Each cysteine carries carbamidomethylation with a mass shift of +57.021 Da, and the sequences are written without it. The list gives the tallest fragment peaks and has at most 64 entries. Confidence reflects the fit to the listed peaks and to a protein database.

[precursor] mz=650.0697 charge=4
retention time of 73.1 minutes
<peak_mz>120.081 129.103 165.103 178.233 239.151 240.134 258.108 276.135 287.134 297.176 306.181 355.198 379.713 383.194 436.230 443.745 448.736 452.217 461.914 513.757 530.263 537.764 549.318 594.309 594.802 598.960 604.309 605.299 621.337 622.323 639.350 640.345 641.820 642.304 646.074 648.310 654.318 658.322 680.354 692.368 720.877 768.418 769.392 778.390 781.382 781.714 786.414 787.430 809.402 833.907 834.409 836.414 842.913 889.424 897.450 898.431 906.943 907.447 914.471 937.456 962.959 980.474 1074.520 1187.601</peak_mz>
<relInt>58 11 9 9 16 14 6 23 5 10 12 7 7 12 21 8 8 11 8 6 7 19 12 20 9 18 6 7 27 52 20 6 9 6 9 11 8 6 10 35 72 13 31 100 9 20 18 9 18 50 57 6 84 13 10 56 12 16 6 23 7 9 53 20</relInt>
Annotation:
- imm(F), 120.08
- b_2, 240.13
- internal PDGI, 383.19
- y_4, 436.23
- b_4, 452.22
- b_9(2+), 513.76
- internal PDGIF, 530.26
- y_9(2+), 537.76
- y_5, 549.32
- y_10(2+), 594.31
- b_6-H2O, 604.31
- b_6-NH3, 605.30
- b_6, 622.32
- internal PDGIFQ, 658.32
- y_6, 680.35
- b_7, 769.39
- y_7, 809.40
- b_8, 897.45
- y_8, 937.46
- y_9, 1074.52
- y_10, 1187.60
Best match: (-17.03)-QKPDGIFQEDGP(+15.99)VIHQEMIGGFR (possible); alternatively (-17.03)-QKP(+15.99)DGIFQEDGPVIHQEMIGGFR (possible)
Positional isomers that this scan does not fully resolve.
Protein match: Complement C3 (C3, Q2UVX4); Taxon: Bos taurus; Observed mass: 2596.250 Da

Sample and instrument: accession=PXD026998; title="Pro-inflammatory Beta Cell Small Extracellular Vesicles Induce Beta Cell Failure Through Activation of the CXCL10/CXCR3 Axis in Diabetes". Sampled organism(s): Mus musculus. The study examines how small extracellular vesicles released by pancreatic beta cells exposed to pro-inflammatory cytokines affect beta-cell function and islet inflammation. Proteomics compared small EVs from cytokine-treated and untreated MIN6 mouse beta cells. Experimental condition: strain: MIN6; material: small extracellular vesicles from beta cells. Proteins were subjected to digestion with trypsin. Fragmentation by HCD; spectra measured on Orbitrap Fusion Lumos.